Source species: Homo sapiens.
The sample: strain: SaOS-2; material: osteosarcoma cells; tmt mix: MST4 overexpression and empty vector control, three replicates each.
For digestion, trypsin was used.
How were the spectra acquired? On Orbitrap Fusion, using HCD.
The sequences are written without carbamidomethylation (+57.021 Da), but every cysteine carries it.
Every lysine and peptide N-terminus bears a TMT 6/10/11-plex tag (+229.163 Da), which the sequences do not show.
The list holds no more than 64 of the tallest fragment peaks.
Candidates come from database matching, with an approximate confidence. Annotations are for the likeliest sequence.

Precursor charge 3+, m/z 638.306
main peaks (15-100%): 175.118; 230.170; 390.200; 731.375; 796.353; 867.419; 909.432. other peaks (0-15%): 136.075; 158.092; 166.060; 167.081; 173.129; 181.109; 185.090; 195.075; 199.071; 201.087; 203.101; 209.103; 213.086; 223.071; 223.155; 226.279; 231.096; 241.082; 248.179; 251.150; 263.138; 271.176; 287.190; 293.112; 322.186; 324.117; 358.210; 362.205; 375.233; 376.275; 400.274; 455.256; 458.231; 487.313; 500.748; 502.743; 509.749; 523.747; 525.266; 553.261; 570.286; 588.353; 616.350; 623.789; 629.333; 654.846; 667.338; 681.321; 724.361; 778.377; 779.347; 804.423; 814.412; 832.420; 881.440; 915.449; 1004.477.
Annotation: 175.118 (y_1 +R) | 375.233 (y_3 +SL) | 667.338 (y_5 +YE) | 867.419 (y_7 +AE) | 1004.477 (y_8 +H) | 502.743 (y_8 2+) | 390.200 (b_1 +C) | 553.261 (b_2 +Y) | 681.321 (b_3 +Q) | 796.353 (b_4 +D) | 909.432 (b_5 +L) | 523.747 (b_6 2+ +H) | 623.789 (b_8 2+ +AE) | 158.092 (y_1-NH3) | 271.176 (y_2-NH3) | 358.210 (y_3-NH3) | 778.377 (y_6-H2O) | 779.347 (y_6-NH3) | 362.205 (a_1) | 525.266 (a_2) | 881.440 (a_5) | 181.109 (int. HA-CO) | 201.087 (int. AE) | 209.103 (int. HA) | 223.155 (int. LH-CO) | 251.150 (int. LH) | 293.112 (int. EY) | 322.186 (int. LHA) | 136.075 (imm(Y)) | 230.170 (tag ion)
Possible peptides: {"CYQDLHAEYESLR": "secure, 99%"}
PTMs: only the fixed ones | Share of listed intensity explained: 63% | Bond coverage: 9 of 12 | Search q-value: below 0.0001 | Protein match: Centromere protein F (CENPF, P49454) | Residues: 752-764 | Observed mass: 1911.896 Da | Order not shown by the fragments: A7-E8, Y9-E10, S11-L12